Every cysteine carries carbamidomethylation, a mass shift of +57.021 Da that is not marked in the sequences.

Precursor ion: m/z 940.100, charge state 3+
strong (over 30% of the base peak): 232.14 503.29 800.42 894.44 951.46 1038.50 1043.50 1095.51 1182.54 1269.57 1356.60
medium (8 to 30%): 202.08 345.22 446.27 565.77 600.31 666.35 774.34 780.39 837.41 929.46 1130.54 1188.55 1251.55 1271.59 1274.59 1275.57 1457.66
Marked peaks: 232.14 [y2+ +GR]; 345.22 [y3+ +L]; 446.27 [y4+ +T]; 503.29 [y5+ +G]; 666.35 [y6+ +Y]; 780.39 [y7+ +N]; 837.41 [y8+ +G]; 894.44 [y9+ +G]; 951.46 [y10+ +G]; 1038.50 [y11+ +S]; 1095.51 [y12+ +G]; 1182.54 [y13+ +S]; 1269.57 [y14+ +S]; 1356.60 [y15+ +S]; 1457.66 [y16+ +T]; 600.31 [b5+]; 800.42 [b7+ +SI]; 929.46 [b8+ +E]; 1043.50 [b9+ +N]; 1130.54 [b10+ +S]; 565.77 [b10++]; 1274.59 [b12+ +GS]; 1251.55 [y14-H2O+]; 202.08 [internal NS]
Candidate sequences:
1. KQQSQSIENSGSSTSSSGSGGGNYGTLGR	0.99
PTMs: none; Molecular formula: C110H180N38O49; Share of listed intensity explained: 95%; Cleavages seen: 21 of 28; Order taken from the database: K1-Q5, S6-I7, G11-S12, G28-R29

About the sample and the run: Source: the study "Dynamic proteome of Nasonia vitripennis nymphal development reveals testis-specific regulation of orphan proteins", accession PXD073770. Taxon: Nasonia vitripennis. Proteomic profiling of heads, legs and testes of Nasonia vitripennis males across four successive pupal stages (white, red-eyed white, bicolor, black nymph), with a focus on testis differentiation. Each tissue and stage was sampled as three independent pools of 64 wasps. The protein sample was treated with trypsin for digestion. Spectra were acquired on Q Exactive HF.